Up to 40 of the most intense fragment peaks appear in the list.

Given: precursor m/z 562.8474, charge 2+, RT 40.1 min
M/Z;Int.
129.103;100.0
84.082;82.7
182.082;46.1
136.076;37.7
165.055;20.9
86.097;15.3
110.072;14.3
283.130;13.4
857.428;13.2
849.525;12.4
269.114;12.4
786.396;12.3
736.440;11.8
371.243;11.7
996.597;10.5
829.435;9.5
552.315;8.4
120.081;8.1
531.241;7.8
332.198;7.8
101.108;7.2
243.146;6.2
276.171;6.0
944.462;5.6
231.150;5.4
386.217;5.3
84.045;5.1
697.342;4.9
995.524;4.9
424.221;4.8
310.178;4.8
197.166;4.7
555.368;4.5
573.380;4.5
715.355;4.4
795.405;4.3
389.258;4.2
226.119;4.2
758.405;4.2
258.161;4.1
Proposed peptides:
1. KFIAIKNKY [almost certain]
PTMs: none | Chemical formula: C55H89N13O12 | Calculated mass: 1123.6754 Da | Precursor error: +4.3 ppm | Matched intensity: 53% | Bonds covered: 7 of 8 | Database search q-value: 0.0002 | Observed mass: 1123.680 Da | Stretches of unproven order: A4-I5
Peak assignments: 84.082 -> immonium K-NH3; 86.097 -> immonium L/I; 101.108 -> a(1); 120.081 -> immonium F; 136.076 -> immonium Y; 182.082 -> y(1); 258.161 -> b(2)-H2O; 276.171 -> b(2); 310.178 -> y(2); 332.198 -> int(FIA); 371.243 -> b(3)-H2O; 389.258 -> b(3); 424.221 -> y(3); 552.315 -> y(4); 555.368 -> b(5)-H2O; 573.380 -> b(5); 736.440 -> y(6); 849.525 -> y(7); 996.597 -> y(8)

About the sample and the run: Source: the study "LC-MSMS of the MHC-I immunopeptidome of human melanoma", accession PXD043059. The sample was sourced from Homo sapiens. Experimental condition: extract: MHC class I immunoprecipitated peptides. The analysis was done without digesting the sample with a protease. The mass spectrometer used for acquisition was orbitrap.